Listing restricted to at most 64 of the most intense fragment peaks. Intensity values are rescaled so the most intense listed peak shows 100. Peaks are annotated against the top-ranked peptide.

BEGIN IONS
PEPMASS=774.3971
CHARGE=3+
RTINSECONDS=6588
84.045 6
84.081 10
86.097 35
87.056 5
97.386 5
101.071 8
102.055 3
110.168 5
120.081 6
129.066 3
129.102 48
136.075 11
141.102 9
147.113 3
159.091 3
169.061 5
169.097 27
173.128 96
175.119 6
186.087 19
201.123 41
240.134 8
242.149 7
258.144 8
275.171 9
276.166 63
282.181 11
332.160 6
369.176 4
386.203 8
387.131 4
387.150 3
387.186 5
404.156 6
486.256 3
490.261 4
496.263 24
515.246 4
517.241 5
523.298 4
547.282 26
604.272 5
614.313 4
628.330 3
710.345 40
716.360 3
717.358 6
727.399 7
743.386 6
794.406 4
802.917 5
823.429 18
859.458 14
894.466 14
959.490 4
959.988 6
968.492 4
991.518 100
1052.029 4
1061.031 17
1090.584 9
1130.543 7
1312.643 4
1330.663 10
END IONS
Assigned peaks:
m/z 84.05: imm E-H2O
m/z 84.08: imm K-NH3
m/z 86.10: imm L/I
m/z 101.07: imm Q
m/z 102.06: imm E
m/z 136.08: imm Y
m/z 141.10: internal-PA-CO
m/z 159.09: imm W
m/z 169.10: internal-PA
m/z 173.13: a2
m/z 175.12: y1
m/z 186.09: internal-GQ
m/z 201.12: b2
m/z 240.13: b3-H2O
m/z 242.15: internal-LQ
m/z 258.14: b3
m/z 276.17: y2
m/z 282.18: internal-PAI
m/z 332.16: internal-W[Dioxidation]L
m/z 369.18: b4-NH3
m/z 386.20: b4
m/z 387.15: internal-QEE
m/z 387.19: internal-EEK
m/z 404.16: internal-GQW[Dioxidation]
m/z 486.26: internal-EEKV
m/z 490.26: y4
m/z 496.26: y9++
m/z 515.25: internal-QEEK
m/z 517.24: internal-LGQW[Dioxidation]
m/z 547.28: y5
m/z 604.27: b5
m/z 710.35: y6
m/z 717.36: b6
m/z 794.41: y14-NH3++
m/z 802.92: y14++
m/z 823.43: y7
m/z 859.46: y15++
m/z 894.47: y8
m/z 959.49: y16-H2O++
m/z 959.99: y16-NH3++
m/z 968.49: y16++
m/z 991.52: y9
m/z 1052.03: y18-H2O++
m/z 1061.03: y18++
m/z 1090.58: y10
m/z 1312.64: b11-H2O
m/z 1330.66: b11
Match: SLGQW[Dioxidation]LQEEKVPAIYGVDTR [fairly high]
PTMs: dioxidation on W5
Molecular formula: C103H161N27O34
Calculated monoisotopic mass: 2320.1699 Da
Precursor error: -0.2 ppm
Matched intensity: 85%
Organism: Homo sapiens
Measured neutral mass: 2320.169 Da
Residues whose order the peaks leave open: S1-L2, Q7-K10, V17-D18

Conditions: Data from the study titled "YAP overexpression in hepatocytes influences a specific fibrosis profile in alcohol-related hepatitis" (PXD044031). Species: Homo sapiens. Sample details: material: liver tissue; extract: insoluble fraction (RIPA pellet re-extraction). Digestion enzyme: trypsin. The spectra come from Q Exactive Plus, and fragmentation was by HCD.